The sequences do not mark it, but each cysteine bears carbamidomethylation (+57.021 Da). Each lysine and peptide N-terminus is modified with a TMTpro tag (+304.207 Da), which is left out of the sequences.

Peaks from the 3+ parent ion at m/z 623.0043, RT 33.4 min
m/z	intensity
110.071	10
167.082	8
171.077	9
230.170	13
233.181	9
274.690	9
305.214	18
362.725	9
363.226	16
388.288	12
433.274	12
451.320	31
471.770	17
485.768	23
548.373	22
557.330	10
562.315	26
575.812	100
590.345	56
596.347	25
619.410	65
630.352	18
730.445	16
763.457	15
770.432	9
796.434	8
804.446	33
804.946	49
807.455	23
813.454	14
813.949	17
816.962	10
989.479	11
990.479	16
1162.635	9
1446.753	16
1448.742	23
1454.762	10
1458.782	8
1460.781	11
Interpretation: EGRPPEPT(ph)PAK
Certainty: 90%
Close rivals: -
Calculated mass: 1865.9898 Da; Matched intensity: 38%; Cleavages seen: 3 of 10; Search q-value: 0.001; Protein: Serine/arginine repetitive matrix protein 2 (SRRM2, Q9UQ35); Species: Homo sapiens; Precursor neutral mass: 1865.991 Da; Order taken from the database: E1-E6, P7-T8, P9-A10
Peak labels:
  451.32 y1
  619.41 y3
  485.77 b6^2
  630.35 b3-NH3
  575.81 b8-H3PO4^2
  590.35 precursor-H3PO4^3
  305.21 cleaved tag

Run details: The sample material stems from Homo sapiens. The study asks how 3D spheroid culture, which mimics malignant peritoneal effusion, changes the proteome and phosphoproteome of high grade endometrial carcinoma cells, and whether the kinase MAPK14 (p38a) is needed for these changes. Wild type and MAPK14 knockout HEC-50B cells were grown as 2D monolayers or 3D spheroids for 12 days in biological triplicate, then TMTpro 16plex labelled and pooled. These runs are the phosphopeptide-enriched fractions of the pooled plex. The sample: strain: HEC-50B; material: cells; time: 12 days culture; extract: phosphopeptides (Fe-NTA enrichment); mixed conditions: wild type and MAPK14 knockout, 2D monolayer and 3D spheroid; fraction: 2. Protease: trypsin. For these measurements the instrument was Orbitrap Exploris 480 and fragmentation was done by HCD.